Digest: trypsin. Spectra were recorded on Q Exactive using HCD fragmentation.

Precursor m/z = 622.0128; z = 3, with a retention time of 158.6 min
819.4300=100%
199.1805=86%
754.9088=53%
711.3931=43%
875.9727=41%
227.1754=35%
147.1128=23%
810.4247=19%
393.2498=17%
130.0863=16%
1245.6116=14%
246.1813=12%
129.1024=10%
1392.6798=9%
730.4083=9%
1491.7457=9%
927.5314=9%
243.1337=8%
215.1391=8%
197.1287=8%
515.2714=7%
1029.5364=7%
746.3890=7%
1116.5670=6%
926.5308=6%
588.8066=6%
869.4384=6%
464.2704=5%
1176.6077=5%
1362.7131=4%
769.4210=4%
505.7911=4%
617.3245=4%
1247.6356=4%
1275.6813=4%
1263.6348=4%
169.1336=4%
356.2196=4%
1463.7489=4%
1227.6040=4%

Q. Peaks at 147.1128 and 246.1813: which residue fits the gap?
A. They sit 99.0685 apart, and that matches valine (V) (residue mass 99.0684).

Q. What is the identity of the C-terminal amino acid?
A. Lysine (K).

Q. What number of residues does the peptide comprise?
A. Residues: 16.

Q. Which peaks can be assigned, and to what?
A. 147.11 is y1, 246.18 is y2, 393.25 is y3, 197.13 is y3^2, 869.44 is y7, 711.39 is y12^2, 754.91 is y13^2, 819.43 is y14^2, 875.97 is y15^2, 227.18 is b2, 356.22 is b3, 129.10 is y1-18, 130.09 is y1-17, 746.39 is y13-17^2, 810.42 is y14-18^2, 199.18 is a2, 215.14 is int LE-28, 243.13 is int LE

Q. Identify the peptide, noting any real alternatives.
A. ILESPSVLRPTYDFVK [99%]

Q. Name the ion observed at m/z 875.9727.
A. m/z: 875.9727 | Ion: y15^2 | Description: the last 15 residues (LESPSVLRPTYDFVK), charge 2+

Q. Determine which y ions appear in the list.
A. y1, y2, y3, y7, y12, y13, y14 and y15.

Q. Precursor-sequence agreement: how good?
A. Theoretical m/z 622.0120; mass error +1.3 ppm.

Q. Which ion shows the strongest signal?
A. m/z 819.4300 is y14^2: the last 14 residues (ESPSVLRPTYDFVK), charge 2+.